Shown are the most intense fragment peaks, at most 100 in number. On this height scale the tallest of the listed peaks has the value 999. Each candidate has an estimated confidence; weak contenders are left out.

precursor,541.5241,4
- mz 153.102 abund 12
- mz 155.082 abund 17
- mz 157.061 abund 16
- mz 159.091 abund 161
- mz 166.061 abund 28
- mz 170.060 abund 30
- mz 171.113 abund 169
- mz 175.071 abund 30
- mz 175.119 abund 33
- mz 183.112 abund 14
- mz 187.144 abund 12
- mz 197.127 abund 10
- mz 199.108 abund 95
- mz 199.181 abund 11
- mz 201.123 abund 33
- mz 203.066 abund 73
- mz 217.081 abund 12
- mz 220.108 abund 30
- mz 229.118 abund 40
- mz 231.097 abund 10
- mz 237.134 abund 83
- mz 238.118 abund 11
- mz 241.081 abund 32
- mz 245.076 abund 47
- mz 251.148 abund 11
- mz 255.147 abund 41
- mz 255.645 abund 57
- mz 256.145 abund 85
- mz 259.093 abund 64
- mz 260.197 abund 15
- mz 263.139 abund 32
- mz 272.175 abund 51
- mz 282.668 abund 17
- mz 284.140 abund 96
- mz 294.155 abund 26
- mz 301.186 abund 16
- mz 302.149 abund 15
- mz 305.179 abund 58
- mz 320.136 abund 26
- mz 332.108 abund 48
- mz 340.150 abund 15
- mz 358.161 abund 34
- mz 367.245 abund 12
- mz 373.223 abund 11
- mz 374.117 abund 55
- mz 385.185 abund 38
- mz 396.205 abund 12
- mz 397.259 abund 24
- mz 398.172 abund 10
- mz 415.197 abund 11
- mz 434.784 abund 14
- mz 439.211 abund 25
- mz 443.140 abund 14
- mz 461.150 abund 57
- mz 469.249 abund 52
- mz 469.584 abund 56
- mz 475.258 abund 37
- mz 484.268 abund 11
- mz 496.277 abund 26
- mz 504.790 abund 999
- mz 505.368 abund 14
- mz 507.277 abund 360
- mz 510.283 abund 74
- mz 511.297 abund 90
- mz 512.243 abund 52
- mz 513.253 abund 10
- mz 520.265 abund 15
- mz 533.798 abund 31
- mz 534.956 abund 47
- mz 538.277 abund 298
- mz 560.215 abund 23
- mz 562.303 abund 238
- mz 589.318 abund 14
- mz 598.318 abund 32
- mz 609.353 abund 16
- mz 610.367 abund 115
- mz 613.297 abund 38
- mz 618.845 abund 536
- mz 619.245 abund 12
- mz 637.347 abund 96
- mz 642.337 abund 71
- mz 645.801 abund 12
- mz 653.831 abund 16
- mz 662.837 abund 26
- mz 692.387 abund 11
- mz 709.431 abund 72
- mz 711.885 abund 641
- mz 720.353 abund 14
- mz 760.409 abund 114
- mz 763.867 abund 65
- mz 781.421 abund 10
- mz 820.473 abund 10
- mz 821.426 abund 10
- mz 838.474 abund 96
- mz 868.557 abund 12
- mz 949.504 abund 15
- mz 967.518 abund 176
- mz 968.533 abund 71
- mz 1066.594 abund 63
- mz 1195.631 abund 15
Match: VHGPFVSDEEVEEVVNHLK
Posterior probability: 0.99
Modified residues: none; Calculated monoisotopic mass: 2162.0644 Da; Error: +1.3 ppm; Matched intensity: 26%; Measured neutral mass: 2162.067 Da; Stretches of unproven order: V1-H2, P4-F5, L18-K19
Fragment matches: 538.277 [b5] | 967.518 [y8] | 610.367 [y5] | 838.474 [y7] | 637.347 [b6] | 511.297 [y4] | 237.134 [b2] | 510.283 [a5] | 709.431 [y6] | 763.867 [y13^2+] | 1066.594 [y9] | 461.150 [internal SDEE] | 374.117 [internal DEE] | 332.108 [internal SDE] | 475.258 [y8-H2O^2+] | 358.161 [internal EEV] | 598.318 [y10^2+] | 533.798 [y9^2+] | 294.155 [b3] | 662.837 [y11^2+] | 439.211 [internal HGPF] | 397.259 [y3] | 609.353 [a6] | 653.831 [y11-H2O^2+] | 302.149 [internal GPF] | 340.150 [internal EEV-H2O] | 260.197 [y2] | 1195.631 [y10] | 949.504 [y8-H2O] | 520.265 [b5-H2O] | 589.318 [y10-H2O^2+] | 720.353 [y12^2+] | 484.268 [y8^2+] | 820.473 [y7-H2O]

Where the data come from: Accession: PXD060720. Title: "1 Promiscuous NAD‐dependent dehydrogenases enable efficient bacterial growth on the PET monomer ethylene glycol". Derived from Paracoccus denitrificans SD1. Protease used: trypsin. Acquired on Orbitrap Exploris 480 with HCD.